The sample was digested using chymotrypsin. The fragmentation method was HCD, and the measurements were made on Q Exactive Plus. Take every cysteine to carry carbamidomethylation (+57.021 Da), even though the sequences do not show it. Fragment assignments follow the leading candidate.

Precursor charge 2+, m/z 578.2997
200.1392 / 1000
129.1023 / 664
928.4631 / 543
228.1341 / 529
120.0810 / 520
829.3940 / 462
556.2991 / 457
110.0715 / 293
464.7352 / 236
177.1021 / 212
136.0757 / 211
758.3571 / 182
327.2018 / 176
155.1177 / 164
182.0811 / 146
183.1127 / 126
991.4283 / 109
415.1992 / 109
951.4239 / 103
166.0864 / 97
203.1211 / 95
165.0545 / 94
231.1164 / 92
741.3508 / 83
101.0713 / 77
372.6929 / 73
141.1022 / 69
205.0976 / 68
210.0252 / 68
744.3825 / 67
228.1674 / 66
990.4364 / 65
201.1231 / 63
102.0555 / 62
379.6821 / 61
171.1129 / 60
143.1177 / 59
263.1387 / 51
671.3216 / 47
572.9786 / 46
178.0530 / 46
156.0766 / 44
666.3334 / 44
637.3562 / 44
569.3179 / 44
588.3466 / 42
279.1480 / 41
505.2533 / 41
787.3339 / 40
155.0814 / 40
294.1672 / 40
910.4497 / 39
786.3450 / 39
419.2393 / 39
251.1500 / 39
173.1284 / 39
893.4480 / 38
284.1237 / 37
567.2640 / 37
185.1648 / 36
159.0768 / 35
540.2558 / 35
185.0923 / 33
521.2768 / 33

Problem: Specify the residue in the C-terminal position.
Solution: Residue: phenylalanine (F).

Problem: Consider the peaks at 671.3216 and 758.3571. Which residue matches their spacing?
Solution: Subtraction gives 87.0355, which matches the residue mass of serine (S) (87.0320).

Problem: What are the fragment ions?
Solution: 166.0864 = y1 +F | 263.1387 = y2 +P | 419.2393 = y3 +R | 556.2991 = y4 +H | 671.3216 = y5 +D | 758.3571 = y6 +S | 379.6821 = y6(2+) | 829.3940 = y7 +A | 415.1992 = y7(2+) | 928.4631 = y8 +V | 464.7352 = y8(2+) | 521.2768 = y9(2+) +I | 228.1341 = b2 +NI | 327.2018 = b3 +V | 910.4497 = y8-H2O | 200.1392 = a2 | 143.1177 = int(VA-CO) | 159.0768 = int(AS) | 171.1129 = int(VA) | 294.1672 = int(HR) | 110.0715 = imm(H) | 120.0810 = imm(F)

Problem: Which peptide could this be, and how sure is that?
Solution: NIVASDHRPF
Assignment confidence: 99%

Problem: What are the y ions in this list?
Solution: y1, y2, y3, y4, y5, y6, y7, y8 and y9.

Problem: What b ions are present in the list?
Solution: b2 and b3.

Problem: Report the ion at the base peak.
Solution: m/z 200.1392 is assigned as a2, that is, the first 2 residues (NI), charge 1+, minus CO.

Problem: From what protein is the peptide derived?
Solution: Dihydropyrimidinase-related protein 5 (DPYSL5, Q9BPU6), residues 320 to 329.